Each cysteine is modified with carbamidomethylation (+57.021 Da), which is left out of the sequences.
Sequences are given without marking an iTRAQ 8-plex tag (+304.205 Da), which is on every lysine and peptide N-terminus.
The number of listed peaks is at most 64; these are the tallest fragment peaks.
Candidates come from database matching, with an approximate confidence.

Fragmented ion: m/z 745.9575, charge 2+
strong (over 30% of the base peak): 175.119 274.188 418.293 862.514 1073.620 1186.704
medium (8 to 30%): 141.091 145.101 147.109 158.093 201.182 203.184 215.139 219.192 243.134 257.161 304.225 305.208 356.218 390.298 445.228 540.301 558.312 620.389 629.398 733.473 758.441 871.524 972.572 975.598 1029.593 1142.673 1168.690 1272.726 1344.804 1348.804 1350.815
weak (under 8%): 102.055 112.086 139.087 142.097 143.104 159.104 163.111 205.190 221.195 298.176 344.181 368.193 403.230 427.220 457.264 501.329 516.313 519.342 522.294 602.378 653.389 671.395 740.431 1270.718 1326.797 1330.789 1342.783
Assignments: 175.119 [y1] | 274.188 [y2] | 403.230 [y3] | 516.313 [y4] | 629.398 [y5] | 758.441 [y6] | 871.524 [y7] | 972.572 [y8] | 1073.620 [y9] | 418.293 [b1] | 519.342 [b2] | 620.389 [b3] | 733.473 [b4] | 862.514 [b5] | 975.598 [b6] | 158.093 [y1-NH3] | 257.161 [y2-NH3] | 740.431 [y6-H2O] | 501.329 [b2-H2O] | 602.378 [b3-H2O] | 390.298 [a1] | 215.139 [int. TL] | 243.134 [int. LE] | 344.181 [int. TLE] | 356.218 [int. LEL] | 445.228 [int. TTLE] | 457.264 [int. TLEL] | 102.055 [E immonium] | 112.086 [R-NH3 immonium]
First choice: LTTLELLEVR
Certainty: 0.99
Modifications: only the fixed ones
Formula: C60[13C]7H119N16[15N]O20
Calculated mass: 1489.9022 Da
Mass error: -1.2 ppm
Matched intensity: 55%
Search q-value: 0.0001
Source protein: Spectrin beta chain (SPTBN1, A0A8C2XT25)
Protein positions: 2095-2104
Organism: Capra hircus

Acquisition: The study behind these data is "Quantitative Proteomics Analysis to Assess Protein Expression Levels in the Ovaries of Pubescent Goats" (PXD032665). Sample source (organism): Capra hircus. Recorded for this sample: strain: Anhui white goat; material: ovary; itraq mix: prepubertal and pubertal ovaries. Enzyme used for proteolysis: trypsin. Spectra from Q Exactive HF.